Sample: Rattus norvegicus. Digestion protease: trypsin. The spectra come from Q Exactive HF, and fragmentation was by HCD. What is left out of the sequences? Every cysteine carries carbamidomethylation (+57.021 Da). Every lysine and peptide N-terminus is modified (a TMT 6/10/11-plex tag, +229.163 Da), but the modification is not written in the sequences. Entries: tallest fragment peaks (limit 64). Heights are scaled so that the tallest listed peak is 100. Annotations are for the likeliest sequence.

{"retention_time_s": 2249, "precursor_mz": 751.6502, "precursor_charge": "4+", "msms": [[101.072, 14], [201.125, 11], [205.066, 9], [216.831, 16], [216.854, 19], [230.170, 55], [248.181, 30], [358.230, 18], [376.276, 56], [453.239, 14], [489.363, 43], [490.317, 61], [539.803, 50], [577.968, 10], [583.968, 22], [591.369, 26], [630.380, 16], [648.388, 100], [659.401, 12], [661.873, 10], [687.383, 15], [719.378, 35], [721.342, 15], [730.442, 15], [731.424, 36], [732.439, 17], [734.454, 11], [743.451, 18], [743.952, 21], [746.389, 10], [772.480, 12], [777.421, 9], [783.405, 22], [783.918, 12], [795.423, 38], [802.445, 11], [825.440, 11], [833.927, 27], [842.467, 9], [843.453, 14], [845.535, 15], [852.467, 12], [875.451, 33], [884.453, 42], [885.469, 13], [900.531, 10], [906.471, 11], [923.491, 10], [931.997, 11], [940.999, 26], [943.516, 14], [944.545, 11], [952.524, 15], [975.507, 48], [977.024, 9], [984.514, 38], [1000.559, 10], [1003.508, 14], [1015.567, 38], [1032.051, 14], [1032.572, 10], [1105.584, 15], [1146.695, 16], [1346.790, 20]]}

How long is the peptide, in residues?
20 residues long.

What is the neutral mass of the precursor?
Taking the proton mass 1.00728 off the m/z and then multiplying by 4 gives 3002.572 Da.

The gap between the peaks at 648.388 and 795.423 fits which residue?
A difference of 147.035 is observed; it matches methionine (M) with oxidation, residue mass 147.035.

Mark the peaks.
* 376.276 = y(1)
* 490.317 = y(2)
* 591.369 = y(3)
* 648.388 = y(4)
* 795.423 = y(5)
* 923.491 = y(6)
* 783.918 = y(12)^2+
* 721.342 = b(4)
* 539.803 = b(5)^2+
* 661.873 = b(7)^2+
* 719.378 = b(8)^2+
* 783.405 = b(9)^2+
* 833.927 = b(10)^2+
* 884.453 = b(11)^2+
* 940.999 = b(12)^2+
* 984.514 = b(13)^2+
* 630.380 = y(4)-H2O
* 731.424 = y(5)-CH4SO
* 777.421 = y(5)-H2O
* 906.471 = y(6)-NH3
* 453.239 = y(6)-H2O^2+
* 1105.584 = y(8)-H2O
* 875.451 = b(11)-H2O^2+
* 931.997 = b(12)-H2O^2+
* 975.507 = b(13)-H2O^2+
* 1032.051 = b(14)-H2O^2+
* 201.125 = internal IS
* 205.066 = internal M[+15.9949]G
* 101.072 = imm Q
* 230.170 = whole tag

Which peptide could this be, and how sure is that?
M[+15.9949]QTDKPFDQTTISLQM[+15.9949]GTNK [99%]
Another precursor seems to contribute: QTTVIQDLK, 2+, precursor 752.46. Ions: y(2) 489.363, b(5) 772.480, y(5) 845.535, b(6) 900.531, b(7) 1015.567, y(8) 1146.695